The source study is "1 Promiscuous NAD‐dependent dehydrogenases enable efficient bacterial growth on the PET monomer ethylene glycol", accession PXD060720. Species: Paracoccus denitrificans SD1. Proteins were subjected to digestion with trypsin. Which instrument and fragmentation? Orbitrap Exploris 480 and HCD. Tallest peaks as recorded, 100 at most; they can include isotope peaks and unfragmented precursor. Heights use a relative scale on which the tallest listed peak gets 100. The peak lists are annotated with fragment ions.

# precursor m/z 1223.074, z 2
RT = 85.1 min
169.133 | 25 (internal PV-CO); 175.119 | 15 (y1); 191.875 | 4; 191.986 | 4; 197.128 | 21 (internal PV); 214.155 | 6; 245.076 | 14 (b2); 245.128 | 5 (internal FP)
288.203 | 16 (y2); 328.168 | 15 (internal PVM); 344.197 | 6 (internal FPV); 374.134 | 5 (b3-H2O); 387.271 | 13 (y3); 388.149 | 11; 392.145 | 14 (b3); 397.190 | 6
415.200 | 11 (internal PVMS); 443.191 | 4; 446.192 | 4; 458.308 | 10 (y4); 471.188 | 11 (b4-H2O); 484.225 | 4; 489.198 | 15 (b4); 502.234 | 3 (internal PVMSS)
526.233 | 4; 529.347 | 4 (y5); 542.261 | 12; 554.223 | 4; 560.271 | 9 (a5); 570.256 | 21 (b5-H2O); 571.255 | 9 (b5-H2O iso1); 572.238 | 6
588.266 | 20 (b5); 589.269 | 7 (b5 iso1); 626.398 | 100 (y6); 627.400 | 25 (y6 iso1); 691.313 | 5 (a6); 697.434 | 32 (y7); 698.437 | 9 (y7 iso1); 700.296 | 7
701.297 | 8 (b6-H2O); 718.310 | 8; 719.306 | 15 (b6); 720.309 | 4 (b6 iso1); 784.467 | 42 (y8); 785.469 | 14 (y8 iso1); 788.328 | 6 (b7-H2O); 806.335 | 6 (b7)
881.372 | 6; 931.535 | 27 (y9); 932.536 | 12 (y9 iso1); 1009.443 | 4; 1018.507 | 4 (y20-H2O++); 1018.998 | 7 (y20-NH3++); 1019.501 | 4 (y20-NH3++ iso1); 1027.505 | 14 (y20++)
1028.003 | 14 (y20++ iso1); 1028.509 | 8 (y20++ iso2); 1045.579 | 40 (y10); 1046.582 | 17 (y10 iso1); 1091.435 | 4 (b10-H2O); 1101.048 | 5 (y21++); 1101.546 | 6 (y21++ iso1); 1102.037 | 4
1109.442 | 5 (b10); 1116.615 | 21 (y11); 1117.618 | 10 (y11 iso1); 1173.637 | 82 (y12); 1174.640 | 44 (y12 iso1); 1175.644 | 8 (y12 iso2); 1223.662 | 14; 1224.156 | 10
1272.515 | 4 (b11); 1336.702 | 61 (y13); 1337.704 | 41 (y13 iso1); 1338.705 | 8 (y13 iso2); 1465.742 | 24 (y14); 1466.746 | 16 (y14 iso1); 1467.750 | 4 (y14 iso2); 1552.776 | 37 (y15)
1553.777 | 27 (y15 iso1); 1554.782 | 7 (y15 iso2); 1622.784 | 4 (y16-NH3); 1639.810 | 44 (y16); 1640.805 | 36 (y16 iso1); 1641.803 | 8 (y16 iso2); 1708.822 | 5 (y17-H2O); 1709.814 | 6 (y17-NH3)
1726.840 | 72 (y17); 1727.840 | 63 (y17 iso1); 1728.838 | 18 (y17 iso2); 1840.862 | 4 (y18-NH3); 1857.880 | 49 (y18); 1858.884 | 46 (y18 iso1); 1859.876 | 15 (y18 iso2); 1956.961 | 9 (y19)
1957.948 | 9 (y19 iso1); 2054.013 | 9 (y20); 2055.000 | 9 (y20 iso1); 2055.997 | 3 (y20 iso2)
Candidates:
#1 EDFPVMSSSEYGANFSAPAAVLR, 99%
Molecular formula: C108H161N27O36S
Intensity explained: 93%
Protein: Beta sliding clamp (Pden_2834, A1B5X4)
Residues: 115-137
Organism: Paracoccus denitrificans
Observed mass: 2444.133 Da
Order not fixed by the main ion series: E1-D2